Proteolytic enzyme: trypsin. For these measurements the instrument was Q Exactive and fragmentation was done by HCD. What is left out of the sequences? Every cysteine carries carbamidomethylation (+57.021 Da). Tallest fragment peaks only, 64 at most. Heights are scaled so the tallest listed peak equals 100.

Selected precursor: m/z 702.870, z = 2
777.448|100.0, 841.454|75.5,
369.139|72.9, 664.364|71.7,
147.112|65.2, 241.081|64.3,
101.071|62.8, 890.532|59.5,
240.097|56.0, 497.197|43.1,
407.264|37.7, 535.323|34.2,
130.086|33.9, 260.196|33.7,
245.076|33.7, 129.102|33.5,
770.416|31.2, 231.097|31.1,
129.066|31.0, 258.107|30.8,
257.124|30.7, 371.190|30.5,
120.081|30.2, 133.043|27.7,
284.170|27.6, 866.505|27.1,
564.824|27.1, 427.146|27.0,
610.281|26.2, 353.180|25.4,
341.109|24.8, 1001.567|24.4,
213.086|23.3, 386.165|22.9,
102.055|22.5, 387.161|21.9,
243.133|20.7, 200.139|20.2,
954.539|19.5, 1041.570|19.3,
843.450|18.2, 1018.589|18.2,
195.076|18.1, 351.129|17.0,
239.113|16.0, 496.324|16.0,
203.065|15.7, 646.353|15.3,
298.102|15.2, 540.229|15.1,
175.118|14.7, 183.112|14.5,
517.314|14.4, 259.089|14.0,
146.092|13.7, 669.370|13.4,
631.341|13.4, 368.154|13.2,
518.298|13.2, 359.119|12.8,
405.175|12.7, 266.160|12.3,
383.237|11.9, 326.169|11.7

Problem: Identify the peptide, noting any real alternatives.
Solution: EEQQLLEQFLK
Conf.: 0.99

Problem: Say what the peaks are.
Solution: 777.448 y6, 369.139 b3-H2O, 664.364 y5, 147.112 y1, 241.081 b2-H2O, 101.071 imm Q, 890.532 y7, 240.097 int EQ-H2O, 497.197 b4-H2O, 407.264 y3, 535.323 y4, 130.086 y1-NH3, 260.196 y2, 129.102 y1-H2O, 231.097 a2, 258.107 int EQ, 257.124 int QQ, 371.190 int LEQ, 120.081 imm F, 564.824 y9-H2O²⁺, 610.281 b5-H2O, 353.180 int LEQ-H2O, 1001.567 y8-NH3, 386.165 int EQQ, 102.055 a1, 243.133 int LE, 1018.589 y8, 646.353 y5-H2O, 517.314 y4-H2O, 259.089 b2, 368.154 int EQQ-H2O, 518.298 y4-NH3, 405.175 int EQF
Apparently also in the isolation window: SDCSIATFSLFR (2+, m/z 702.33): 175.118 y1, 203.065 b2, 669.370 y5, 770.416 y6, 841.454 y7, 954.539 y8, 1041.570 y9